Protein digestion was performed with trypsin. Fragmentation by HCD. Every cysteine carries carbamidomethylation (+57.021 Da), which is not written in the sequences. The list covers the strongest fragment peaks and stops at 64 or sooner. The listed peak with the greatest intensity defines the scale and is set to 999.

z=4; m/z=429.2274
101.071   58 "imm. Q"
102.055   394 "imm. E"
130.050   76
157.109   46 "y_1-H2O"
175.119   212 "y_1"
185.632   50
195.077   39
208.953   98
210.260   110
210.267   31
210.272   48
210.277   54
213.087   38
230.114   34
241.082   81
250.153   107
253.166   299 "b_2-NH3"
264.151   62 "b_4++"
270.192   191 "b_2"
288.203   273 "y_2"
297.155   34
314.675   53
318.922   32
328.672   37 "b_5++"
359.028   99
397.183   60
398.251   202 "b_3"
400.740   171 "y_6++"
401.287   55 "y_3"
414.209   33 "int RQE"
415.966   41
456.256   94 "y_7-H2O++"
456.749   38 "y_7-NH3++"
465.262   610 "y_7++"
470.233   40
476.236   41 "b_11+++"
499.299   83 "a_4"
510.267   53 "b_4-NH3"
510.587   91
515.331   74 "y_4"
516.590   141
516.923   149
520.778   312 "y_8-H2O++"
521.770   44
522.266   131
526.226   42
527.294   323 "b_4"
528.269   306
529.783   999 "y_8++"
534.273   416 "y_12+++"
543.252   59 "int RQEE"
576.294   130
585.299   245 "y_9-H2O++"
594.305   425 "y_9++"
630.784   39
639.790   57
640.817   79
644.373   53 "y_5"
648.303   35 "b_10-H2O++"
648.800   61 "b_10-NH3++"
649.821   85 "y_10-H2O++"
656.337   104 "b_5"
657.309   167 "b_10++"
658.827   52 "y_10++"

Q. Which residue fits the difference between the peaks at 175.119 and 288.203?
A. It works out to 113.084, which fits leucine or isoleucine (L/I) (residue mass 113.084).

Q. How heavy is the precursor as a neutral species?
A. 1712.880 Da, from (m/z − 1.00728) × 4.

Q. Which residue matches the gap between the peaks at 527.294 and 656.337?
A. Observed 129.043, residue mass 129.043, matched to glutamate (E).

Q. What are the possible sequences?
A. LRQEEEERENLLR [confident]

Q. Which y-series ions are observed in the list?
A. y1, y2, y3, y4, y5, y6, y7, y8, y9, y10 and y12.